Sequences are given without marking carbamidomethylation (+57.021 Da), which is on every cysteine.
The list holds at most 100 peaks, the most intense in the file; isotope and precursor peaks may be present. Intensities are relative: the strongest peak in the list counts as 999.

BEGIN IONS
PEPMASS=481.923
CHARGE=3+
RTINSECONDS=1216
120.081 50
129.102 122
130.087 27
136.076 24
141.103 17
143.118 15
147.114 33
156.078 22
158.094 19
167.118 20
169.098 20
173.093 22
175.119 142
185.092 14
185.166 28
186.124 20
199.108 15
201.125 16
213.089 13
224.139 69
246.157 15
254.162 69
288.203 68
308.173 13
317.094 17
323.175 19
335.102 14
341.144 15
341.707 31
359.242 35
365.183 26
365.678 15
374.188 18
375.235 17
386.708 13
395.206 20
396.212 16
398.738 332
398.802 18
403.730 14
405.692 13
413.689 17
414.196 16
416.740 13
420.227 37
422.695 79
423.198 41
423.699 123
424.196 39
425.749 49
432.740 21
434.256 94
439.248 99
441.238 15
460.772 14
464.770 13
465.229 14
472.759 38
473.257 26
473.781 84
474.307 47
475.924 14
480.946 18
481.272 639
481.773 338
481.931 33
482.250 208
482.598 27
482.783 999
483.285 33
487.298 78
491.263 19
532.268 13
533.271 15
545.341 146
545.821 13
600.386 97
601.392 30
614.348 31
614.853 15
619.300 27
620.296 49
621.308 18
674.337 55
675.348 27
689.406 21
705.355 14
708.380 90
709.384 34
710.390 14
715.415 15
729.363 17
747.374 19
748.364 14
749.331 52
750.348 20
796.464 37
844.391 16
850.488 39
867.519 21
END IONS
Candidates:
1) AERKEDN[Deamidated]LQLAR (99%)
PTMs: deamidation on N7; Formula: C59H102N20O22; Theoretical neutral mass: 1442.7478 Da; Intensity explained: 12%; Measured neutral mass: 1442.747 Da; Order not shown by the fragments: A1-D6
Assignments: y1 175.12 | y5 600.39 | b7^2 422.70 | y4 487.30 | b7^2 13C 423.20 | y3 359.24 | y5 13C 601.39 | b6^2 365.18 | a2 173.09 | y1-NH3 158.09 | b7-H2O^2 413.69 | b6 729.36 | b7 844.39 | y6 715.42 | y2 246.16 | precursor-H2O^3 475.92

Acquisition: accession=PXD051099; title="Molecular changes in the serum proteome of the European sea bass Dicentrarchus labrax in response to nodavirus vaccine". organism=Dicentrarchus labrax. Recorded for this sample: material: blood serum. Digestion: trypsin. The instrument used was Orbitrap Exploris 480.